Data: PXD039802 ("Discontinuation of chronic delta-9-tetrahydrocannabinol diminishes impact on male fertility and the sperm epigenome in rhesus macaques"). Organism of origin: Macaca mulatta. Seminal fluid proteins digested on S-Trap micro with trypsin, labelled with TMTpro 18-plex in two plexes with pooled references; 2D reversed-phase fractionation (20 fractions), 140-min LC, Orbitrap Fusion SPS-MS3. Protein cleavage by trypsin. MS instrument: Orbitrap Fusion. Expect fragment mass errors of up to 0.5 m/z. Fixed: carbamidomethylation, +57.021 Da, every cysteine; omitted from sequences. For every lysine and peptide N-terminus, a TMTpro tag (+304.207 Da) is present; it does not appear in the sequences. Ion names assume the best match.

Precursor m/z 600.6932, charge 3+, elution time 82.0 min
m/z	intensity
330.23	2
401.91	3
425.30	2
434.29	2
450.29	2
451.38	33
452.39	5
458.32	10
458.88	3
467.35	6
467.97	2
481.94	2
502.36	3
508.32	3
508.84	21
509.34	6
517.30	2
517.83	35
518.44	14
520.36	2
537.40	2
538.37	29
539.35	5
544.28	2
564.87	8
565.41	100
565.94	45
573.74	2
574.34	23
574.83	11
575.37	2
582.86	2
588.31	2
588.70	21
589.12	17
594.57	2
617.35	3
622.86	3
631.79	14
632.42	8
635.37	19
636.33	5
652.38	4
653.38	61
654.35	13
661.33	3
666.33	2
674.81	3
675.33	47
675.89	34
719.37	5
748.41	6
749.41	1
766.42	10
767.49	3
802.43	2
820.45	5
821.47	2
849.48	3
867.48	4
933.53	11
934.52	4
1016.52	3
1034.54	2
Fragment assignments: 451.38: y1 +K, 538.37: y2 +S, 653.38: y3 +D, 766.42: y4 +L, 867.48: y5 +T, 719.37: b4, 820.45: b5 +T, 933.53: b6 +L, 467.35: b6 2+, 1034.54: b7 +T, 517.83: b7 2+, 574.34: b8 2+ +L, 631.79: b9 2+ +D, 675.33: b10 2+ +S, 635.37: y3-H2O, 748.41: y4-H2O, 849.48: y5-H2O, 425.30: y5-H2O 2+, 802.43: b5-H2O, 458.32: b6-H2O 2+, 508.84: b7-H2O 2+, 565.41: b8-H2O 2+, 622.86: b9-H2O 2+, 452.39: y1 13C, 539.35: y2 13C, 654.35: y3 13C, 749.41: y4-H2O 13C, 767.49: y4 13C, 821.47: b5 13C, 934.52: b6 13C
Interpretation: VSEVTLTLDSK
Confidence: 0.99
Also possible: none
Modifications: only the fixed ones
Chemical formula: C67[13C]14H140N14[15N]4O26
Monoisotopic mass: 1799.0537 Da
Explained intensity: 68%
Bonds covered: 7 of 10
Precursor neutral mass: 1799.058 Da
Order taken from the database: V1-V4